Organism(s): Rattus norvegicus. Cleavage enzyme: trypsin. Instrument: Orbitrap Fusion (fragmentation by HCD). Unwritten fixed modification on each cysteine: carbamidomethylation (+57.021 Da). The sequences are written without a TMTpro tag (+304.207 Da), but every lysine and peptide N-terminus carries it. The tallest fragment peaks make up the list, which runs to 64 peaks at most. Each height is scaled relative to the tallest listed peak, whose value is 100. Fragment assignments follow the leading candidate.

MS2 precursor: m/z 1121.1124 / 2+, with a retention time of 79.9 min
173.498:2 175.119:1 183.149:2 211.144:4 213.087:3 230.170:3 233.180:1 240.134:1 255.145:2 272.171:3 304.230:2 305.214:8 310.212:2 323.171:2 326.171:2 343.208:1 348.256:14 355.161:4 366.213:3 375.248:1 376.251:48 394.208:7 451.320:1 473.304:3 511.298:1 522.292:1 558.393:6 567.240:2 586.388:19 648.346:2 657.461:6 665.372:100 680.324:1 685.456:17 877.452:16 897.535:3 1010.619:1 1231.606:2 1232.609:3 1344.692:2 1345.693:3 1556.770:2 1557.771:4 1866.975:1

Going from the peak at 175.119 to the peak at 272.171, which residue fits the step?
The gap is 97.052, which matches proline (P), residue mass 97.053.

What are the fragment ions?
y(1) 175.119 | y(2) 272.171 | y(3) 343.208 | y(5) 511.298 | y(7) 665.372 | y(9) 877.452 | y(13) 1231.606 | y(14) 1344.692 | y(16) 1556.770 | b(1) 376.251 | b(2) 473.304 | b(3) 586.388 | b(4) 685.456 | b(6) 897.535 | b(7) 1010.619 | y(2)-NH3 255.145 | y(7)-NH3 648.346 | a(1) 348.256 | a(3) 558.393 | a(4) 657.461 | internal PL-CO 183.149 | internal PL 211.144 | internal PD 213.087 | internal PAA 240.134 | internal PLV 310.212 | internal PGPA 323.171 | internal PDI 326.171 | internal PAAD 355.161 | internal PGPAA 394.208 | internal PLVPD 522.292 | internal PAADPD 567.240 | whole tag 305.214

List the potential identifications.
1) APLVPDIPAADPDPGPAAPR | 0.99

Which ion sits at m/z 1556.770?
The peak at m/z 1556.770 comes from y(16), that is, the last 16 residues (PDIPAADPDPGPAAPR), charge 1+.

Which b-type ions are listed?
b1, b2, b3, b4, b6 and b7.

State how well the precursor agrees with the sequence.
The m/z calculates to 1121.1136, so the error is -1.0 ppm.